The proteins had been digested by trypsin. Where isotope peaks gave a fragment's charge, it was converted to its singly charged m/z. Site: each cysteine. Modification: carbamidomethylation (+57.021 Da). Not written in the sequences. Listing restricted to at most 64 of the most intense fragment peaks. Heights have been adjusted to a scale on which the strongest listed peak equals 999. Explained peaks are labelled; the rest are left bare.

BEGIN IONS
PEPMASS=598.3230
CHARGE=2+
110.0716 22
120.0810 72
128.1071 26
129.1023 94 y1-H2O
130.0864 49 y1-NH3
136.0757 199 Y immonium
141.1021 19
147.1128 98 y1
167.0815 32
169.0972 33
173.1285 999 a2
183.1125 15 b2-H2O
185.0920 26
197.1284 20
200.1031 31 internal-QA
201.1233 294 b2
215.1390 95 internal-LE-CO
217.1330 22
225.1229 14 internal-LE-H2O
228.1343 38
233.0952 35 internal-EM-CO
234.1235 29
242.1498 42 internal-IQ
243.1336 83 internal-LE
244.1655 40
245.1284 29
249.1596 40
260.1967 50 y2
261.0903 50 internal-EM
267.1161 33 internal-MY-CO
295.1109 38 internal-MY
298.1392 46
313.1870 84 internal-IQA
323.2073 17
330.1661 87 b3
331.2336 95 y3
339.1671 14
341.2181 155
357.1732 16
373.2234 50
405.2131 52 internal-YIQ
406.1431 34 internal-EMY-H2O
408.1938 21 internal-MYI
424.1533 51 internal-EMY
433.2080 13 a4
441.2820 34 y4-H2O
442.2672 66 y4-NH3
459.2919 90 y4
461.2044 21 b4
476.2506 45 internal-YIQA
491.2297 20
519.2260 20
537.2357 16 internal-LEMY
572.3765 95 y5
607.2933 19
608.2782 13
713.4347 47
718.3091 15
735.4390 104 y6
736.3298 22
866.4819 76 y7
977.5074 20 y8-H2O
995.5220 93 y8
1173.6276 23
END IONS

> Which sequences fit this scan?
SLEMYIQALK
Conf.: firm, 99%
Not ruled out: none

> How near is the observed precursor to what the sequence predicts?
From the calculated m/z, 598.3232, an error of -0.3 ppm follows.

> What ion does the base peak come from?
The peak at m/z 173.1285 is assigned to a2, which represents the first 2 residues (SL), charge 1+, minus CO.

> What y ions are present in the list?
y1, y2, y3, y4, y5, y6, y7 and y8.

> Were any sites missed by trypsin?
Zero missed sites.